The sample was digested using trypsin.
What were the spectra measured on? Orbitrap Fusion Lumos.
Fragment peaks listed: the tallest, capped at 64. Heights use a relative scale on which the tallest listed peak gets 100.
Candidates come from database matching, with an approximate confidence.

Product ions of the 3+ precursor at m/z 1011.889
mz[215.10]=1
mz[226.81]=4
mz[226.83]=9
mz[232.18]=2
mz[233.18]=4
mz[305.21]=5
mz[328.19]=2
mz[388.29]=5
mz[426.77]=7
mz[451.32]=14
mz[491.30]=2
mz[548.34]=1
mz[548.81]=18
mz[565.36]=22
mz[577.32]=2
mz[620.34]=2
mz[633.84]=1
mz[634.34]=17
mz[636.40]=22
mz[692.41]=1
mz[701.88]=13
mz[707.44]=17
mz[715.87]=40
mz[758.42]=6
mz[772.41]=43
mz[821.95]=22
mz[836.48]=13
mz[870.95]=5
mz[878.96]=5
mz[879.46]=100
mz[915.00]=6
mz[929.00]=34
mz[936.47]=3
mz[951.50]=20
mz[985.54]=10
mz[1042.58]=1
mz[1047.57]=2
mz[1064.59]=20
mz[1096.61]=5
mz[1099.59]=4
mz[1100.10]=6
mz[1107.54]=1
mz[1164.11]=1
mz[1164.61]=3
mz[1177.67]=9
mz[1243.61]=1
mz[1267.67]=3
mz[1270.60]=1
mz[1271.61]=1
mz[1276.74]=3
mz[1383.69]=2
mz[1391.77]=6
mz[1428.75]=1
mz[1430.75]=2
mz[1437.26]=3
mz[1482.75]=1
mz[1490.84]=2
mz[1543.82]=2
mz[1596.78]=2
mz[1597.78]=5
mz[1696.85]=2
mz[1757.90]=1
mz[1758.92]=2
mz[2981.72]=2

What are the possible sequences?
  [+304.2071]-K[+304.2071]DEDGNYLVDVILDEAANK[+304.2071], probability 99%

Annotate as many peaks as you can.
215.10 = int VD, 305.21 = tag ion, 328.19 = int LVD, 426.77 = b(2)++, 451.32 = y(1), 491.30 = b(3)++, 548.34 = y(2)-NH3, 548.81 = b(4)++, 565.36 = y(2), 577.32 = b(5)++, 634.34 = b(6)++, 636.40 = y(3), 707.44 = y(4), 715.87 = b(7)++, 772.41 = b(8)++, 821.95 = b(9)++, 836.48 = y(5), 870.95 = b(10)-NH3++, 879.46 = b(10)++, 929.00 = b(11)++, 951.50 = y(6), 985.54 = b(12)++, 1047.57 = y(7)-NH3, 1064.59 = y(7), 1096.61 = b(4), 1099.59 = b(14)++, 1100.10 = b(14)++ M+1, 1164.11 = b(15)++, 1164.61 = b(15)++ M+1, 1177.67 = y(8), 1267.67 = b(6), 1276.74 = y(9), 1391.77 = y(10), 1430.75 = b(7), 1490.84 = y(11), 1543.82 = b(8)

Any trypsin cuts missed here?
Number missed: 1, directly after K1.